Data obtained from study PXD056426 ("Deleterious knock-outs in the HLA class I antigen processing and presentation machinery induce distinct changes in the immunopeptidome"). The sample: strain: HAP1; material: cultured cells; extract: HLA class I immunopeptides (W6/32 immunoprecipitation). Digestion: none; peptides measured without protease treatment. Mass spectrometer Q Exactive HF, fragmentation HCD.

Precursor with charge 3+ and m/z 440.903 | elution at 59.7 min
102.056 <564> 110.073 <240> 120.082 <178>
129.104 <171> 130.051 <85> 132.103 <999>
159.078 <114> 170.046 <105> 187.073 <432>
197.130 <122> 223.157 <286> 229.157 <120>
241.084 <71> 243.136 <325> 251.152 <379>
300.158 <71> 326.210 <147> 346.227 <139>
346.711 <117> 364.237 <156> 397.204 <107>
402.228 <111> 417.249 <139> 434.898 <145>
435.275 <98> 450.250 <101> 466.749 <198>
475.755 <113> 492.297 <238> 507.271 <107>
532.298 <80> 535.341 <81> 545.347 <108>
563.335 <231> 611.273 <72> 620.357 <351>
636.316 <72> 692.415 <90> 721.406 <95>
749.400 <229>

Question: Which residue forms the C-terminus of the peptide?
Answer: L/I = leucine or isoleucine.

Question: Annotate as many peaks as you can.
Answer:
- y1, 132.103
- E immonium, 102.056
- y7-H2O++, 466.749
- F immonium, 120.082
- precursor-H2O+++, 434.898
- y3, 417.249
- y5++, 346.711
- y7++, 475.755
- y6-H2O++, 402.228
- y4, 545.347
- y5, 692.415
- y8++, 532.298
- b5-H2O, 611.273
- b2-NH3, 241.084

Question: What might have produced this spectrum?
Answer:
  QEIEEFKERL, very high, 99%

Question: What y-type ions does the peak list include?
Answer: y1, y3, y4, y5, y7 and y8.

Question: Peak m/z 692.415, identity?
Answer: The peak at m/z 692.415 is y5: the last 5 residues (FKERL), charge 1+.

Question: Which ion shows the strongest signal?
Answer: The peak at m/z 132.103 belongs to y1, i.e. the last residue (L), charge 1+.